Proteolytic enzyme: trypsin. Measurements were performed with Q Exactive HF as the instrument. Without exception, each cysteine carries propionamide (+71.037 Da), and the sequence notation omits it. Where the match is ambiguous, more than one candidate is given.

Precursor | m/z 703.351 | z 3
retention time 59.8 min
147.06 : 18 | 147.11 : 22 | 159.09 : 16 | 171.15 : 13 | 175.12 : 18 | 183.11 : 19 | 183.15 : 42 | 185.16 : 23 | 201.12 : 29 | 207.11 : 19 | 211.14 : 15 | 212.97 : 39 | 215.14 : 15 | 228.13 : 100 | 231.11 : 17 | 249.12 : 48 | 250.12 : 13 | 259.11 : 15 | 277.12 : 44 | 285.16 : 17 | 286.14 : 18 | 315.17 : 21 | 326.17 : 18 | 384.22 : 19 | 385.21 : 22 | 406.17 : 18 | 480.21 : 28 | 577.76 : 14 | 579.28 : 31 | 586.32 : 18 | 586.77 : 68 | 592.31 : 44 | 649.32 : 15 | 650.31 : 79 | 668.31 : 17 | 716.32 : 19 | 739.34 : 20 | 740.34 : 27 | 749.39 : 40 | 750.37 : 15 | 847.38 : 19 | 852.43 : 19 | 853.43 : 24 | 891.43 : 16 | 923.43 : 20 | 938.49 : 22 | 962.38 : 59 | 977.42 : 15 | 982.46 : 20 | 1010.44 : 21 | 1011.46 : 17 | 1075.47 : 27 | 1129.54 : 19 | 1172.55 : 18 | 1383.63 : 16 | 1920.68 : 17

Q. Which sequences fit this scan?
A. GAVVGIDLGTTNSCVAVM[Oxidation]EGK
Chance of being right: 0.99

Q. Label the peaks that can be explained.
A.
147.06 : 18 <?> | 147.11 : 22 <y1> | 159.09 : 16 <?> | 171.15 : 13 <?> | 175.12 : 18 <?> | 183.11 : 19 <?> | 183.15 : 42 <?> | 185.16 : 23 <?> | 201.12 : 29 <?> | 207.11 : 19 <?> | 211.14 : 15 <?> | 212.97 : 39 <?> | 215.14 : 15 <?> | 228.13 : 100 <b3> | 231.11 : 17 <?> | 249.12 : 48 <?> | 250.12 : 13 <?> | 259.11 : 15 <?> | 277.12 : 44 <?> | 285.16 : 17 <?> | 286.14 : 18 <internal-GID> | 315.17 : 21 <y3-H2O> | 326.17 : 18 <?> | 384.22 : 19 <b5> | 385.21 : 22 <internal-VGID> | 406.17 : 18 <?> | 480.21 : 28 <y4> | 577.76 : 14 <?> | 579.28 : 31 <y5> | 586.32 : 18 <y6-CH4SO> | 586.77 : 68 <?> | 592.31 : 44 <?> | 649.32 : 15 <?> | 650.31 : 79 <y6> | 668.31 : 17 <?> | 716.32 : 19 <?> | 739.34 : 20 <?> | 740.34 : 27 <y14-NH3++> | 749.39 : 40 <y7> | 750.37 : 15 <?> | 847.38 : 19 <?> | 852.43 : 19 <?> | 853.43 : 24 <?> | 891.43 : 16 <y17++> | 923.43 : 20 <y8> | 938.49 : 22 <?> | 962.38 : 59 <?> | 977.42 : 15 <?> | 982.46 : 20 <?> | 1010.44 : 21 <?> | 1011.46 : 17 <?> | 1075.47 : 27 <?> | 1129.54 : 19 <?> | 1172.55 : 18 <?> | 1383.63 : 16 <y13> | 1920.68 : 17 <?>

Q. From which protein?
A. Stress-70 protein, mitochondrial (HSPA9, Q3ZCH0), residues 53 to 73.